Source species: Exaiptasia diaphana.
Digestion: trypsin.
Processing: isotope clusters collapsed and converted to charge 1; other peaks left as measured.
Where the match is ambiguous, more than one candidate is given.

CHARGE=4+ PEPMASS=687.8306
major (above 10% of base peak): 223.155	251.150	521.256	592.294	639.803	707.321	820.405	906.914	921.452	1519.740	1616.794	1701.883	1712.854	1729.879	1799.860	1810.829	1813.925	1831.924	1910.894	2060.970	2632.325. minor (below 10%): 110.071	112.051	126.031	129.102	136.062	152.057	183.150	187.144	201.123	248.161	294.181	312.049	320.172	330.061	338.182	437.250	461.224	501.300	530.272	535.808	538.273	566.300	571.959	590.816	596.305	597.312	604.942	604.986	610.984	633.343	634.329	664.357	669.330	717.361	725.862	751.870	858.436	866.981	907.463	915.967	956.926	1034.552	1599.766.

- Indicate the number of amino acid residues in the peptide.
  Residue count: 25.

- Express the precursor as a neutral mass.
  Neutral mass: 2747.293 Da; formula: (m/z − 1.00728) × 4.

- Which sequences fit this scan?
  ISHVSVIHKS(ph)PANS(ph)PLTIDAGSETK
P(correct): 85%
Lower-ranked matches: ISHVS(ph)VIHKSPANS(ph)PLTIDAGSETK 10%
The peaks do not settle the modification site.

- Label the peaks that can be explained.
  * 110.07 = H immonium
* 129.10 = y1-H2O
* 201.12 = b2
* 223.16 = IH-CO internal
* 248.16 = y2
* 251.15 = IH internal
* 320.17 = b3-H2O
* 338.18 = b3
* 437.25 = b4
* 501.30 = b9²⁺
* 521.26 = y5
* 535.81 = b10-H3PO4²⁺
* 566.30 = y11²⁺
* 592.29 = y6
* 707.32 = y7
* 725.86 = b13²⁺
* 820.41 = y8
* 915.97 = b17-H3PO4²⁺
* 921.45 = y9
* 1519.74 = b14-H3PO4
* 1616.79 = b15-H3PO4
* 1729.88 = b16-H3PO4
* 1810.83 = b16-NH3
* 1910.89 = b17-H2O

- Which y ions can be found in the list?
  y2, y5, y6, y7, y8, y9 and y11.

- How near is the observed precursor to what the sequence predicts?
  A theoretical m/z of 687.8306 puts the error at 0.0 ppm.

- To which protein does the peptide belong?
  Sterile alpha motif domain-containing protein 11 (A0A913Y8Z0), residues 527 to 551.

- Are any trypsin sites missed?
  No cut occurred after K9, so the count is 1.